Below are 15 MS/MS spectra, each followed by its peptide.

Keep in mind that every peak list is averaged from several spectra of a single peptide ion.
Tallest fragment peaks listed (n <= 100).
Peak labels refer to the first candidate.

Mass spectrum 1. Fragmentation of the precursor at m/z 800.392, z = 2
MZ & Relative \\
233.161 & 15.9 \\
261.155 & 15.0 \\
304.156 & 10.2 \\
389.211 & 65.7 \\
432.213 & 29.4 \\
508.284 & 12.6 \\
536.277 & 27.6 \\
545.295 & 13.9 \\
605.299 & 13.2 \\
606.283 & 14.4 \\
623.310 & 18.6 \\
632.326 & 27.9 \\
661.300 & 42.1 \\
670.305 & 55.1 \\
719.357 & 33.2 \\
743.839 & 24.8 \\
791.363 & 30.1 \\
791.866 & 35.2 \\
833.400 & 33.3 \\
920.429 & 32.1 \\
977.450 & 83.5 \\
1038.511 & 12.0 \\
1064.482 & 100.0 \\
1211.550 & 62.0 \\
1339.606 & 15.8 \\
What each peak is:
304.16 y2
432.21 y3
545.30 y4
632.33 y5
719.36 y6
833.40 y7
920.43 y8
977.45 y9
1064.48 y10
1211.55 y11
606.28 y11²⁺
1339.61 y12
670.31 y12²⁺
743.84 y13²⁺
261.16 b2
389.21 b3
536.28 b4
623.31 b5
661.30 y12-H2O²⁺
605.30 b5-H2O
233.16 a2
508.28 a4
791.87 prec-NH3²⁺
Likeliest peptide: IFQFSGSNSSIQER [99%]
PTMs: none

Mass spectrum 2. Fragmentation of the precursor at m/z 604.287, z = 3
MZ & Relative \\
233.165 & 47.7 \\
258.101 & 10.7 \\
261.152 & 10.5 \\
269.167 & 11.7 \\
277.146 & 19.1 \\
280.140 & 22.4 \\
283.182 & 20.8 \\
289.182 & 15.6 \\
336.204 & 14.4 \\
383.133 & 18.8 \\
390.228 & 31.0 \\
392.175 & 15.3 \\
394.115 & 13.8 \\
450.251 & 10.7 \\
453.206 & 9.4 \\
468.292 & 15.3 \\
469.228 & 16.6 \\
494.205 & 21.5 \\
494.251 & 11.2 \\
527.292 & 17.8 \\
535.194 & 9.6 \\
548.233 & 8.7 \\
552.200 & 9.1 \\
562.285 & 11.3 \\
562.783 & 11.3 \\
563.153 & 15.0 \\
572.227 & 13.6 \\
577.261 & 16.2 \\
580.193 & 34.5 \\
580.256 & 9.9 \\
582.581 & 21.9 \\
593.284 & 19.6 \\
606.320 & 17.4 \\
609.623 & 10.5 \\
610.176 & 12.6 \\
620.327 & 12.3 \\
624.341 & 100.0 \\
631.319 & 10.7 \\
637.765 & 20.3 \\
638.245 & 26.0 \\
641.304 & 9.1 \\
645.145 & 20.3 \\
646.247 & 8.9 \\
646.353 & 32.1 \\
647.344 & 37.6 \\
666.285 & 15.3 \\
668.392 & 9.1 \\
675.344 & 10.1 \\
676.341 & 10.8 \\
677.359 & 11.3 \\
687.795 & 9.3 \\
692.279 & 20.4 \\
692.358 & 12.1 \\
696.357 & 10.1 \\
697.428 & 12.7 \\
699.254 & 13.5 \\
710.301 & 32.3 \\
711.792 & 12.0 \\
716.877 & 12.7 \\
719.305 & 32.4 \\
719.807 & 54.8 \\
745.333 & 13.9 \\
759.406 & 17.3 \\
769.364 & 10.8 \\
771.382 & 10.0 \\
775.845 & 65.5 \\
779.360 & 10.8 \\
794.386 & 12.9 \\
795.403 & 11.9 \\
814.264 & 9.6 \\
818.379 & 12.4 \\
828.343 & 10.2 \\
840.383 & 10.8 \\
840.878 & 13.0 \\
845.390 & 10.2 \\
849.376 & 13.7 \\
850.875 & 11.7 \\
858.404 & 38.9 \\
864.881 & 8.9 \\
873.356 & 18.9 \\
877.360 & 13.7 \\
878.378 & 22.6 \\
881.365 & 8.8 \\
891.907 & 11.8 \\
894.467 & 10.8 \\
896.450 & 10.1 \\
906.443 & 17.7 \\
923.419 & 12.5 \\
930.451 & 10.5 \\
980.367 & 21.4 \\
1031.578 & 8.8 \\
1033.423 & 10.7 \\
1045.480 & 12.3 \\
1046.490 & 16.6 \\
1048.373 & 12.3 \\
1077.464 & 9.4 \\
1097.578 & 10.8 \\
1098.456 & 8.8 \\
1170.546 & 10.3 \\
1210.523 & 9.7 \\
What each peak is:
289.18 y3
390.23 y4
527.29 y5
624.34 y6
771.38 y7
858.40 y8
580.26 y10²⁺
637.77 y11²⁺
719.31 y12²⁺
775.85 y13²⁺
849.38 y14²⁺
261.15 b2
606.32 y6-H2O
840.38 y8-H2O
1210.52 y11-CH4SO
710.30 y12-H2O²⁺
840.88 y14-NH3²⁺
233.17 a2
392.18 int(IYD)
394.12 int(YDD)
580.19 int(YDDW)
719.81 y12²⁺ 13C
Likeliest peptide: IFIYDDWSM[Oxidation]PHTAAK [99%]
PTMs: oxidation on M9; Protein match: Auxin-binding protein 4 (ABP4, P33488)

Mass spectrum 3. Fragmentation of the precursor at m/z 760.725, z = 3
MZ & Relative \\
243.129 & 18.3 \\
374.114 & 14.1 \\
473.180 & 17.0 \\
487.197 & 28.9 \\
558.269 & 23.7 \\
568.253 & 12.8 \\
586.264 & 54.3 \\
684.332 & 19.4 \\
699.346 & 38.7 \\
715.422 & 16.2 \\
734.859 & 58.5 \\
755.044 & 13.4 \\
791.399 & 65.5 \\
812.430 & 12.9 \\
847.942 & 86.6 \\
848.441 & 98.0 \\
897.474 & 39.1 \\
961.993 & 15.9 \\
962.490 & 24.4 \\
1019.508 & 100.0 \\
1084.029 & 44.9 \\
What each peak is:
715.42 y7
684.33 y13²⁺
734.86 y14²⁺
791.40 y15²⁺
847.94 y16²⁺
897.47 y17²⁺
961.99 y18²⁺
1019.51 y19²⁺
1084.03 y20²⁺
243.13 b2
487.20 b4
586.26 b5
699.35 b6
812.43 b7
568.25 b5-H2O
558.27 a5
755.04 prec-NH3³⁺
374.11 int(EDE)
473.18 int(EDEV)
848.44 y16²⁺ 13C
962.49 y18²⁺ 13C
Likeliest peptide: IEDEVLITDDGHEVLTASVPK [90%]
PTMs: none

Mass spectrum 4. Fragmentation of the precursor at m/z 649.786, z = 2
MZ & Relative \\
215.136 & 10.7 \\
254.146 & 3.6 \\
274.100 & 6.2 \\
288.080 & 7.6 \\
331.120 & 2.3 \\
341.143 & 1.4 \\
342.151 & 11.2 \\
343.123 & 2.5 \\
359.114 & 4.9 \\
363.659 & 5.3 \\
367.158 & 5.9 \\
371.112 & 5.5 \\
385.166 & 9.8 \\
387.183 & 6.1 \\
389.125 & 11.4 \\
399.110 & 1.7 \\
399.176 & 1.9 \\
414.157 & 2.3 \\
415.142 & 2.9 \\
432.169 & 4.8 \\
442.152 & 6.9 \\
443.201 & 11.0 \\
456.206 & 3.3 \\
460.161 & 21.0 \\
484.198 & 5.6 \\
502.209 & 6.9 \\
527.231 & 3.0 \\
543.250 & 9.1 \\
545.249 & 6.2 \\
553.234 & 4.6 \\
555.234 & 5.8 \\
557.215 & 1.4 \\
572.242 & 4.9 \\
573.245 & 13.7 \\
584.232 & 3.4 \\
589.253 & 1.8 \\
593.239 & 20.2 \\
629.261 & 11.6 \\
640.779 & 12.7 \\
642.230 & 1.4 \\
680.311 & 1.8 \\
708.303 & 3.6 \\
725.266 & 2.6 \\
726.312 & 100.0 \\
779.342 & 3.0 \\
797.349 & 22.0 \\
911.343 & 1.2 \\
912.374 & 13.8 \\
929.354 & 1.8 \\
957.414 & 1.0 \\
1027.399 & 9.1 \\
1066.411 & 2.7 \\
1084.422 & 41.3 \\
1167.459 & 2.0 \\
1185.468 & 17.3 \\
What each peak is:
342.15 y2
443.20 y3
572.24 y4
629.26 y5
726.31 y6
363.66 y6²⁺
797.35 y7
399.18 y7²⁺
912.37 y8
1027.40 y9
1084.42 y10
1185.47 y11
593.24 y11²⁺
215.14 b2
387.18 b4
502.21 b5
573.25 b6
957.41 b10
708.30 y6-H2O
779.34 y7-H2O
1066.41 y10-H2O
1167.46 y11-H2O
584.23 y11-H2O²⁺
254.15 b3-H2O
484.20 b5-H2O
555.23 b6-H2O
545.25 a6
640.78 prec-H2O²⁺
274.10 int(TGD)
288.08 int(GDD)
341.14 int(DAPG)
359.11 int(GDDA)
385.17 int(PGET)
389.13 int(TGDD)
Likeliest peptide: ITGDDAPGETWH [99%]
PTMs: none

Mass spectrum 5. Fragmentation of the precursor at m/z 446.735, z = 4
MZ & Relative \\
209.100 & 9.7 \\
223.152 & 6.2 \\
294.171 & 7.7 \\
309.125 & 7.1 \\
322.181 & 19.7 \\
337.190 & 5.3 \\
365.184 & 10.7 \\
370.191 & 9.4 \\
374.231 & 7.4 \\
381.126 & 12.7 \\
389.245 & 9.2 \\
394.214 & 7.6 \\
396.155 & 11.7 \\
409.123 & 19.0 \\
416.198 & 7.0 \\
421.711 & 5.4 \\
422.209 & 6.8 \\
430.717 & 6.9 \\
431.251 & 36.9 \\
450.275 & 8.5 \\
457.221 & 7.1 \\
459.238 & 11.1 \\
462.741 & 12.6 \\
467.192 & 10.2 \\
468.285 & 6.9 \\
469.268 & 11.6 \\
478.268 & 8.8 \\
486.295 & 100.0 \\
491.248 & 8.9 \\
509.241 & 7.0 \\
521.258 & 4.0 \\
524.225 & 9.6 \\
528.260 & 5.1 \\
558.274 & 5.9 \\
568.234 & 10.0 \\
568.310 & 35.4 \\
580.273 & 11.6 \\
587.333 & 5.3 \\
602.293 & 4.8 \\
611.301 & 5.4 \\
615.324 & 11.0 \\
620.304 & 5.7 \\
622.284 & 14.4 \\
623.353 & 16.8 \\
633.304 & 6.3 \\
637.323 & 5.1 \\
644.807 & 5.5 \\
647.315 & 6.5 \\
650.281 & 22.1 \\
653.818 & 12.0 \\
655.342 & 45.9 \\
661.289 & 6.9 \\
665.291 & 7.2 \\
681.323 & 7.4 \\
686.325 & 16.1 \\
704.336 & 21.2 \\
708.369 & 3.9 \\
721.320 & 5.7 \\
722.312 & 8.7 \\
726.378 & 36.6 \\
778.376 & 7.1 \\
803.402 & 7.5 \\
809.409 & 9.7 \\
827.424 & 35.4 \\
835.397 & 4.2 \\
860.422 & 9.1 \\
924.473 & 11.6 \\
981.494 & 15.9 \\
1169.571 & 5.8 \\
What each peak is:
374.23 y3
431.25 y4
568.31 y5
655.34 y6
726.38 y7
827.42 y8
924.47 y9
462.74 y9²⁺
981.49 y10
491.25 y10²⁺
1169.57 y12
653.82 y13²⁺
365.18 b4
478.27 b5
615.32 b6
803.40 b8
860.42 b9
430.72 b9²⁺
637.32 y6-H2O
708.37 y7-H2O
809.41 y8-H2O
644.81 y13-H2O²⁺
421.71 b9-H2O²⁺
337.19 a4
450.28 a5
587.33 a6
209.10 int(AH)
309.13 int(HGN)
322.18 int(AHI)
396.16 int(SHGN)
422.21 int(HGNI)
459.24 int(AHIH)
Likeliest peptide: GVAHIHSTGPTASHGNIK [99%]
PTMs: none

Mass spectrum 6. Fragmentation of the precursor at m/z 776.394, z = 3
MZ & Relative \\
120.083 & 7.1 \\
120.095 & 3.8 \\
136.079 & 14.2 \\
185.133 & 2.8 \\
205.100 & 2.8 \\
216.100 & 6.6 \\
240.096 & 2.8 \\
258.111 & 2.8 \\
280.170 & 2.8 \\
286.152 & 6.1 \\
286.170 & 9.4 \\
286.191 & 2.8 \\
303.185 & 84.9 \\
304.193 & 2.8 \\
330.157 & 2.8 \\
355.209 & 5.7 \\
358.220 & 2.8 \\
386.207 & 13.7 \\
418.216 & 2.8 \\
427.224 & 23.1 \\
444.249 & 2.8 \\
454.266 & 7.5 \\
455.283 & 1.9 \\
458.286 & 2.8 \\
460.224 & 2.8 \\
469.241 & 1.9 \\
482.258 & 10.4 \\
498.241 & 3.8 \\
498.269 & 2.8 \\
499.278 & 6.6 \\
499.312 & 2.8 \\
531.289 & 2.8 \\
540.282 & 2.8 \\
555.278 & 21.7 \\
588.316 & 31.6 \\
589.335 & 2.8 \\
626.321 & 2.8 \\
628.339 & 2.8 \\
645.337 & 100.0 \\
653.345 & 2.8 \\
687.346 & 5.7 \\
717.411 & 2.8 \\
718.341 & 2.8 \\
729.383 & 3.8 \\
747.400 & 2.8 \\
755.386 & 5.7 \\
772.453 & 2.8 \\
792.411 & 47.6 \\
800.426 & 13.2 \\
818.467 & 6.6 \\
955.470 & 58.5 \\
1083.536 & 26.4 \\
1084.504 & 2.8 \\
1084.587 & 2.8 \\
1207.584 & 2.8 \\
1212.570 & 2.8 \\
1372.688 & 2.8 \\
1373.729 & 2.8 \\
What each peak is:
303.19 y2
418.22 y3
531.29 y4
588.32 y5
645.34 y6
792.41 y7
955.47 y8
1083.54 y9
1212.57 y10
755.39 y13²⁺
185.13 b2
286.17 b3
499.28 b5
747.40 b7
818.47 b8
1372.69 b13
286.15 y2-NH3
469.24 y8-H2O²⁺
482.26 b5-NH3
628.34 b6-H2O
729.38 b7-H2O
800.43 b8-H2O
205.10 int(FG)
216.10 int(TN)
240.10 int(EQ-H2O)
258.11 int(EQ)
386.21 int(ATNV)
427.22 int(PSLE)
555.28 int(PSLEQ)
718.34 int(PSLEQY)
120.08 imm(F)
136.08 imm(Y)
304.19 y2 13C
Likeliest peptide: IATNVFTAPSLEQYFGGLDQR [99%]
PTMs: none

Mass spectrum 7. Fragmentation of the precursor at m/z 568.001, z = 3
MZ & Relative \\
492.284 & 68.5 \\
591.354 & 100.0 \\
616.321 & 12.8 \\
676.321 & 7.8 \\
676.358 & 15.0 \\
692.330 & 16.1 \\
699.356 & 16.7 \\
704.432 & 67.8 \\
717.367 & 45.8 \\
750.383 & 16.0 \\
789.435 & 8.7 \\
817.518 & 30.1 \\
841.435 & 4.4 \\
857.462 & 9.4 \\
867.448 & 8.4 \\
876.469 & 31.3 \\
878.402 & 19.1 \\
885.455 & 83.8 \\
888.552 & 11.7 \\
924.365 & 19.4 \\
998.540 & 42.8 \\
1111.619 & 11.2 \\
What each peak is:
492.28 y4
591.35 y5
704.43 y6
817.52 y7
888.55 y8
616.32 b6
717.37 b7
885.46 b9
998.54 b10
1111.62 b11
699.36 b7-H2O
867.45 b9-H2O
857.46 a9
Likeliest peptide: KGTLTDTPAILVFVAR [90%]
PTMs: none

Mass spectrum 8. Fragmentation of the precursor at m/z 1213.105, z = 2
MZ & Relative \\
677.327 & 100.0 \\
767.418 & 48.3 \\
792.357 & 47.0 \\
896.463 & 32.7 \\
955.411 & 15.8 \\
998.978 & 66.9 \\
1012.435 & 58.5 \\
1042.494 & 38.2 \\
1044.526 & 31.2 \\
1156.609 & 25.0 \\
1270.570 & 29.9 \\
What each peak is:
677.33 y6
792.36 y7
955.41 y8
1012.44 y9
998.98 y19²⁺
1042.49 y20²⁺
767.42 b8
896.46 b9
1156.61 b11
Likeliest peptide: LEVSPGAIEFLGSLGYDPNYGAR [90%]
PTMs: none

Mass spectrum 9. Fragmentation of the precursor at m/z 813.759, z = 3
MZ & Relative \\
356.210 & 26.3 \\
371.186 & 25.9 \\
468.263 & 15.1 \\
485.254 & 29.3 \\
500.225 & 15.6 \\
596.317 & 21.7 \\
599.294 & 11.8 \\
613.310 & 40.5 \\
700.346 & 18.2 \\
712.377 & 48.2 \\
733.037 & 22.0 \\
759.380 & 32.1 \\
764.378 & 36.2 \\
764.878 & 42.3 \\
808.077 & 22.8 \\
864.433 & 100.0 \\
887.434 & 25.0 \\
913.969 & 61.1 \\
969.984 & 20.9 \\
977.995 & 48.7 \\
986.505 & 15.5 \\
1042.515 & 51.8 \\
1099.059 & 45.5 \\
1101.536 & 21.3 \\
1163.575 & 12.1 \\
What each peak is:
468.26 y4
596.32 y5
759.38 y6
887.43 y7
986.51 y8
1101.54 y9
700.35 y12²⁺
764.38 y13²⁺
864.43 y15²⁺
913.97 y16²⁺
978.00 y17²⁺
1042.52 y18²⁺
1099.06 y19²⁺
733.04 y19³⁺
1163.58 y20²⁺
356.21 b3
485.25 b4
613.31 b5
712.38 b6
599.29 y10-NH3²⁺
808.08 prec-NH3³⁺
371.19 int(LEQ)
500.23 int(ELEQ)
764.88 y13²⁺ 13C
Likeliest peptide: IELEQVTVQNALDVQYQVHGR [99%]
PTMs: none

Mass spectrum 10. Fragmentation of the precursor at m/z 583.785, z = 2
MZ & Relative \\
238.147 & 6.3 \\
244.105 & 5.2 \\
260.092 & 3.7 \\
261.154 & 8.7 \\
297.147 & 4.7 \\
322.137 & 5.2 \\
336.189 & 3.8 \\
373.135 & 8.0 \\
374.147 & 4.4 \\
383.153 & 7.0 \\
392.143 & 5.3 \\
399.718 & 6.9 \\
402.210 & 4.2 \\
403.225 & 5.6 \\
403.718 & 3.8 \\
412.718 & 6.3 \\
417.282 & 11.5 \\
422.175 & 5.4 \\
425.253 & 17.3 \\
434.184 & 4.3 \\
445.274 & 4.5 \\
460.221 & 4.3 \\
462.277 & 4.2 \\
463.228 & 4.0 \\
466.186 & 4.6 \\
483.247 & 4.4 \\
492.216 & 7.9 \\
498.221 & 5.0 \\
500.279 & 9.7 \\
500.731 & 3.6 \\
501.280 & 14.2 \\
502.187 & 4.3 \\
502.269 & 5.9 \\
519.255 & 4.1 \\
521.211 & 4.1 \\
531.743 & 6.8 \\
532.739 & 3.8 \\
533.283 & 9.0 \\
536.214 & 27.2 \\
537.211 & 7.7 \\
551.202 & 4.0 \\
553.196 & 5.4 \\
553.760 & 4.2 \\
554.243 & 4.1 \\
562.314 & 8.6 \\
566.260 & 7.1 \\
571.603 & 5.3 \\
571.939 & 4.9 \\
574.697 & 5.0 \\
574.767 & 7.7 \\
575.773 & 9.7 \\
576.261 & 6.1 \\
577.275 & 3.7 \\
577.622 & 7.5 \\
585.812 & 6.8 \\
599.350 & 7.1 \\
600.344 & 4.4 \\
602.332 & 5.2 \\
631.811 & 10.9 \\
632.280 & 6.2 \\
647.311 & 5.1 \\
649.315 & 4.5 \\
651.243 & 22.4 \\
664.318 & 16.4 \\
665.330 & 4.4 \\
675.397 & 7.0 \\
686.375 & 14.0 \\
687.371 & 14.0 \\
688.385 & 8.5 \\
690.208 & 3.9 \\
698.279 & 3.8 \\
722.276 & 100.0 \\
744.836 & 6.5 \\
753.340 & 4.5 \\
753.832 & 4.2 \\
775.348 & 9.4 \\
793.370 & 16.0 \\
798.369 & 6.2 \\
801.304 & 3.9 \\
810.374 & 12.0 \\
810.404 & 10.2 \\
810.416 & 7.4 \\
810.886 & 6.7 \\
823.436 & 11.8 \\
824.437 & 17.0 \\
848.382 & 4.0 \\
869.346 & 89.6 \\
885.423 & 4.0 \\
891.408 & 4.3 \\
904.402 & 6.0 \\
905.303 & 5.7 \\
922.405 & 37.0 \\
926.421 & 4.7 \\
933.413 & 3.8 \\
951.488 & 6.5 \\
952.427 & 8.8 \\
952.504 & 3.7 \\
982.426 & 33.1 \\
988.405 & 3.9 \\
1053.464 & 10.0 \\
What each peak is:
422.18 y3
536.21 y4
651.24 y5
722.28 y6
869.35 y7
982.43 y8
1053.46 y9
445.27 b4
417.28 a4
574.77 prec-H2O²⁺
403.23 int(ALFA)
537.21 y4 13C
Likeliest peptide: LALFADNSC[Carbamidomethyl]R [99%]
PTMs: carbamidomethylation on C9

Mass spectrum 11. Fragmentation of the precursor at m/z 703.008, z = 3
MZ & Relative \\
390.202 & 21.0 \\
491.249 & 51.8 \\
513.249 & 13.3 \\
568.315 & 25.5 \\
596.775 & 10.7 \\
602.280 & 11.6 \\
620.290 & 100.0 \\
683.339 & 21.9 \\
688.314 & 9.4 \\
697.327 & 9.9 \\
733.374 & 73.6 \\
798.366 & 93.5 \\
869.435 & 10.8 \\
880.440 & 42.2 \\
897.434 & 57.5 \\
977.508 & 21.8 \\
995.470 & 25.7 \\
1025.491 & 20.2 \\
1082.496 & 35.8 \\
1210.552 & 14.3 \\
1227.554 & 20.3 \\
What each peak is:
390.20 y4
491.25 y5
620.29 y6
733.37 y7
880.44 y8
995.47 y9
1082.50 y10
1210.55 y11
568.32 b5
683.34 b6
798.37 b7
897.43 b8
1025.49 b9
513.25 b9²⁺
1227.55 b11
602.28 y6-H2O
596.78 y11-H2O²⁺
869.44 a8
697.33 prec-NH3³⁺
Likeliest peptide: HFLGIDDVQSDFLETTGGR [99%]
PTMs: none

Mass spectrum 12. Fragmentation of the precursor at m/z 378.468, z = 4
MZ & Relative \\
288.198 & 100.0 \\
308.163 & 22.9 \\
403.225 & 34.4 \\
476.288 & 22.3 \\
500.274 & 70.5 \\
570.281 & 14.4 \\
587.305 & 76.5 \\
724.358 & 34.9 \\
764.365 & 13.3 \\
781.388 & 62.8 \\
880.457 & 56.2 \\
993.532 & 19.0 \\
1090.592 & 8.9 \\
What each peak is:
288.20 y2
403.23 y3
500.27 y4
587.31 y5
724.36 y6
781.39 y7
880.46 y8
993.53 y9
1090.59 y10
570.28 y5-NH3
764.37 y7-NH3
308.16 int(AVH)
Likeliest peptide: LAVHPIVGHSPDLR [99%]
PTMs: none

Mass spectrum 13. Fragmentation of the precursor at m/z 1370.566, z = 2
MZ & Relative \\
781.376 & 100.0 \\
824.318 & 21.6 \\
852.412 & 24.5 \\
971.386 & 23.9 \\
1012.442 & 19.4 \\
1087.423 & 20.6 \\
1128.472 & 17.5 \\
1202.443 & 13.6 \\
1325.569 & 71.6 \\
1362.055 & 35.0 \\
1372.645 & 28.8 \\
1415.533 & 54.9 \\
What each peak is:
781.38 y6
852.41 y7
1012.44 y8
1325.57 y11
824.32 b7
971.39 b8
1415.53 b12
Likeliest peptide: IYDSTDEFDDDVPTDC[Carbamidomethyl]APQDFFK [90%]
PTMs: carbamidomethylation on C16

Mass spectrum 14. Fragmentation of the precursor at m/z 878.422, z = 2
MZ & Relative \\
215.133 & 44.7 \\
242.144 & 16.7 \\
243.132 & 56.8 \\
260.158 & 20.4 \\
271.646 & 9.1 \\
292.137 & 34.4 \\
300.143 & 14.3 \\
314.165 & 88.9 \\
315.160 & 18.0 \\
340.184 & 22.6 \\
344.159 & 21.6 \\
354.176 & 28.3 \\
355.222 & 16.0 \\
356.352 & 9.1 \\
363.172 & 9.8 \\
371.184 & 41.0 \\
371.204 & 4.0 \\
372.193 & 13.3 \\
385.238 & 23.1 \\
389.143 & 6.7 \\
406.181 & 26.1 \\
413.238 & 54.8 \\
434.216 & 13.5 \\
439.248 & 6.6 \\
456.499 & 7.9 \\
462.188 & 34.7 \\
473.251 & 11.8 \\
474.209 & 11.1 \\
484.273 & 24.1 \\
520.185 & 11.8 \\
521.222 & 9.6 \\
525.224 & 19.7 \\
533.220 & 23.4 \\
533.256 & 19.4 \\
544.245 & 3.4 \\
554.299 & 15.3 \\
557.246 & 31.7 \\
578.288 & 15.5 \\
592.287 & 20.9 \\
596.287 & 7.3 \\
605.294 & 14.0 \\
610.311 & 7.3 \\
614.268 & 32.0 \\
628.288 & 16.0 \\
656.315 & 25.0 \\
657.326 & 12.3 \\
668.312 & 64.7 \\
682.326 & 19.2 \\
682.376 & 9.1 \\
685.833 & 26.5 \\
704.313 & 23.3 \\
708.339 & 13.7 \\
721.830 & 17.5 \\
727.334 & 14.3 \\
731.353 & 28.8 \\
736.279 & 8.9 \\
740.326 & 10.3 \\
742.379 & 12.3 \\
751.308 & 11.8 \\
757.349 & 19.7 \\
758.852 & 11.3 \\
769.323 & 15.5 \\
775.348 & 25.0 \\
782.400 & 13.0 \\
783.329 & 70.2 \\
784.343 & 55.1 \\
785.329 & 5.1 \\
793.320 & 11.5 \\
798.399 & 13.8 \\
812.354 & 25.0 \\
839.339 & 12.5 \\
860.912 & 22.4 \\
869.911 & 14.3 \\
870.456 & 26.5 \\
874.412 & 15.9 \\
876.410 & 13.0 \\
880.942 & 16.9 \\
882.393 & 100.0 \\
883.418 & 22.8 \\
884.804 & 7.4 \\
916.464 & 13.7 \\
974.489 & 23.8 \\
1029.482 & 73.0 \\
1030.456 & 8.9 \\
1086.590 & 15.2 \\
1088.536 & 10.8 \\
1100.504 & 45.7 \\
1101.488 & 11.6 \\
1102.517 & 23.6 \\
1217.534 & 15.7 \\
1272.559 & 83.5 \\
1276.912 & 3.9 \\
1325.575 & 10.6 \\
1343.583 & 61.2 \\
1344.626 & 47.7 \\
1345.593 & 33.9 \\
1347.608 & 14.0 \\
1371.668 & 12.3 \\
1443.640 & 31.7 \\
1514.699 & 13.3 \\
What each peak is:
406.18 y3
668.31 y5
783.33 y6
882.39 y7
1029.48 y8
1100.50 y9
1272.56 y11
1343.58 y12
721.83 y13²⁺
757.35 y14²⁺
243.13 b2
314.17 b3
413.24 b4
484.27 b5
656.32 b7
727.33 b8
874.41 b9
1088.54 b11
389.14 y3-NH3
1325.58 y12-H2O
215.13 a2
385.24 a4
869.91 prec-NH3²⁺
242.14 int(AVA)
371.18 int(EAVA)
525.22 int(FVDY)
372.19 int(EAVA) 13C
657.33 b7 13C
784.34 y6 13C
Likeliest peptide: IEAVAGDAFVDYVC[Carbamidomethyl]AR [99%]
PTMs: carbamidomethylation on C14

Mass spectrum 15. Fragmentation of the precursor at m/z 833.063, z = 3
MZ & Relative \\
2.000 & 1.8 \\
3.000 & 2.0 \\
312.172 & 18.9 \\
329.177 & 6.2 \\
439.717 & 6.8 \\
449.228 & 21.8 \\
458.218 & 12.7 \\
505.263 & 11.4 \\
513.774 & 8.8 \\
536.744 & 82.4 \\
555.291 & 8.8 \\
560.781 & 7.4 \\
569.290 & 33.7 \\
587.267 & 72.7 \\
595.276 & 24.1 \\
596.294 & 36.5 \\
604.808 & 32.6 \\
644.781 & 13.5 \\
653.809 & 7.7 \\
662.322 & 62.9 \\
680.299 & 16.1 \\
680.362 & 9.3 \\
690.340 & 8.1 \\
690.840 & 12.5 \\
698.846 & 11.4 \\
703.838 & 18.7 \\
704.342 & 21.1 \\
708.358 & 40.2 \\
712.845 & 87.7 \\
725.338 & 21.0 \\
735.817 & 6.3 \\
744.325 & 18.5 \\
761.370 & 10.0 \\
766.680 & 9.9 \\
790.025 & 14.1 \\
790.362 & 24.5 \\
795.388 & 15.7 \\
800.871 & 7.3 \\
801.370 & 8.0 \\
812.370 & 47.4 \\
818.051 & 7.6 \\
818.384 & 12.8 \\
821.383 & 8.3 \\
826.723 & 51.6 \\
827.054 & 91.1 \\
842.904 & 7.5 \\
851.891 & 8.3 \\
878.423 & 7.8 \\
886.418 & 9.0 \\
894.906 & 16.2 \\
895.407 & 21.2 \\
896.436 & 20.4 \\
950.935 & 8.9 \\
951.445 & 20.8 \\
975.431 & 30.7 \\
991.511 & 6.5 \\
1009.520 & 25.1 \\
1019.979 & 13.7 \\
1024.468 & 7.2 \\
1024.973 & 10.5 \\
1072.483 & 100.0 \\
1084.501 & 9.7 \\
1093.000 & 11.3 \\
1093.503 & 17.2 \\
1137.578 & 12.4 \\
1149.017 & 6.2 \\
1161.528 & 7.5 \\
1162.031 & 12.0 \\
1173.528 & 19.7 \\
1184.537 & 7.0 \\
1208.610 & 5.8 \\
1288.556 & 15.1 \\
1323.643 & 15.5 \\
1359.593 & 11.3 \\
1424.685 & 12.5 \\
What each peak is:
312.17 y2
449.23 y3
596.29 y4
725.34 y5
812.37 y6
975.43 y7
1072.48 y8
536.74 y8²⁺
1173.53 y9
587.27 y9²⁺
1288.56 y10
644.78 y10²⁺
1359.59 y11
680.30 y11²⁺
801.37 y13²⁺
851.89 y14²⁺
895.41 y15²⁺
766.68 y19³⁺
790.36 y20³⁺
329.18 b3
458.22 b4
595.28 b5
708.36 b6
795.39 b7
896.44 b8
1009.52 b9
505.26 b9²⁺
1024.97 b18²⁺
1093.50 b19²⁺
1162.03 b20²⁺
735.82 y12-H2O²⁺
690.34 b6-H2O
878.42 b8-H2O
439.72 b8-H2O²⁺
991.51 b9-H2O
560.78 b10-H2O²⁺
653.81 b12-H2O²⁺
680.36 a6
827.05 prec-H2O³⁺
Likeliest peptide: KAEEHLSTLQ[Deamidated]ADTPYSEFHHR [99%]
PTMs: deamidation on Q10; Protein match: Sucrose synthase 2 (SUS1, P49036)

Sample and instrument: The biological source of the sample is Zea mays. Fragment ions were generated by CID.